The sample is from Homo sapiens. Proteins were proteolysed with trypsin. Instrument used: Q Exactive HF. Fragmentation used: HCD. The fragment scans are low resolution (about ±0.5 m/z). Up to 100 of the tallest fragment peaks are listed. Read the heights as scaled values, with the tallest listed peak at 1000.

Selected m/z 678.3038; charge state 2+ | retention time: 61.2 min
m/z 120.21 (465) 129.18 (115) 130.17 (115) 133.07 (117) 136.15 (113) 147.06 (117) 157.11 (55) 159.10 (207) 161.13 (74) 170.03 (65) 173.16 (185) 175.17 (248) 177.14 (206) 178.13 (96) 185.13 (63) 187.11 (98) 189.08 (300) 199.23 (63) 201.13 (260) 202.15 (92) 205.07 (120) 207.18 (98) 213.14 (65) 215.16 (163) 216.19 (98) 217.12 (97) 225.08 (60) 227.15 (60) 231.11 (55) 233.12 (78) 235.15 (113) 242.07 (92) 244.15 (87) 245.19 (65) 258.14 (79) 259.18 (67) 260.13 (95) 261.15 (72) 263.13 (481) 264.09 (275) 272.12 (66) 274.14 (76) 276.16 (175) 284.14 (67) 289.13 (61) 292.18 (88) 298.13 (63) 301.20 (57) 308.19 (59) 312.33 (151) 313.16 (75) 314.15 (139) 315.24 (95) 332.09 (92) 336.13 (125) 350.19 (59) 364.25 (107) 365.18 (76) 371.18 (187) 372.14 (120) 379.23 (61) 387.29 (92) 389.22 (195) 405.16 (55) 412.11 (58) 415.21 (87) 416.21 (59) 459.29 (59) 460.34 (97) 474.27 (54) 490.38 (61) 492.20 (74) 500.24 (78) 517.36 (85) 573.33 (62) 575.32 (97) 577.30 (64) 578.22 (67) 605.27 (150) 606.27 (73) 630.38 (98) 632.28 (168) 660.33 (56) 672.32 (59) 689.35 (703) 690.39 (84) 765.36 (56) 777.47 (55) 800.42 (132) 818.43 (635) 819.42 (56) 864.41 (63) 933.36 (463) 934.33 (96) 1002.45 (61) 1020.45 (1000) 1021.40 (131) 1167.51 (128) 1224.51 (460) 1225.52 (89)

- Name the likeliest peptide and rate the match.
  MGFSDEGGWLTR
Confidence: 0.99

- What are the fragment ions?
  120.21 is F immonium; 157.11 is y1-H2O; 159.10 is W immonium; 161.13 is a2; 175.17 is y1; 189.08 is b2; 258.14 is y2-H2O; 276.16 is y2; 308.19 is a3; 336.13 is b3; 371.18 is y3-H2O; 389.22 is y3; 405.16 is b4-H2O; 575.32 is y4; 632.28 is y5; 672.32 is y6-NH3; 689.35 is y6; 690.39 is y6+i; 800.42 is y7-H2O; 818.43 is y7; 819.42 is y7+i; 933.36 is y8; 934.33 is y8+i; 1002.45 is y9-H2O; 1020.45 is y9; 1021.40 is y9+i; 1167.51 is y10; 1224.51 is y11; 1225.52 is y11+i

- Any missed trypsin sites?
  No missed sites.